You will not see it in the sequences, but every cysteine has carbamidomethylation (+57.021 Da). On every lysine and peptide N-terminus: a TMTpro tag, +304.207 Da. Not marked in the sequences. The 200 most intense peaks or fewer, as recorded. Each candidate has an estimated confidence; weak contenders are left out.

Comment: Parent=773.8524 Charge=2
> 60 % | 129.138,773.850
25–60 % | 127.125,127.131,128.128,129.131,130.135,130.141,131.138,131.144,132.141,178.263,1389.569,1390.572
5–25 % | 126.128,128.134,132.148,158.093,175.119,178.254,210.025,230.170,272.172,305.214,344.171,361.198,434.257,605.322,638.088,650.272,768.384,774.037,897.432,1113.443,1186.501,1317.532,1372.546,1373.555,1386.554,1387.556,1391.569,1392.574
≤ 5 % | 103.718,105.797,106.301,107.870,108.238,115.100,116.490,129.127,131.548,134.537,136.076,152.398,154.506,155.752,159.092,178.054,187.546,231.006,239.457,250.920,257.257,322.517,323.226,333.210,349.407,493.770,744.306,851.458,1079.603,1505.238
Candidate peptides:
* ENGYECEWR: high
Modifications: only the fixed ones | Monoisotopic mass: 1545.6843 Da | Intensity explained: 67% | Precursor neutral mass: 1545.690 Da
Annotated peaks:
| m/z | ion |
|---|---|
| 175.119 | y(1) |
| 361.198 | y(2) |
| 650.272 | y(4) |
| 1113.443 | y(8) |
| 434.257 | b(1) |
| 605.322 | b(3) |
| 768.384 | b(4) |
| 897.432 | b(5) |
| 1186.501 | b(7) |
| 158.093 | y(1)-NH3 |
| 344.171 | y(2)-NH3 |
| 773.850 | p²⁺ |
| 136.076 | immonium Y |
| 159.092 | immonium W |
| 305.214 | whole tag |
| 126.128 | reporter ion |
| 127.125 | reporter ion |
| 127.131 | reporter ion |
| 128.128 | reporter ion |
| 128.134 | reporter ion |
| 129.127 | reporter ion |
| 129.131 | reporter ion |
| 129.138 | reporter ion |
| 130.135 | reporter ion |
| 130.141 | reporter ion |
| 131.138 | reporter ion |
| 131.144 | reporter ion |
| 132.141 | reporter ion |
| 132.148 | reporter ion |

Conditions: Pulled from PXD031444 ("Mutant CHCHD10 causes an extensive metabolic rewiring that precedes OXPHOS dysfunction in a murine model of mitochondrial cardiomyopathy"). The sample derives from Mus musculus. The protease used was trypsin. Instrument: Orbitrap Fusion Lumos, HCD.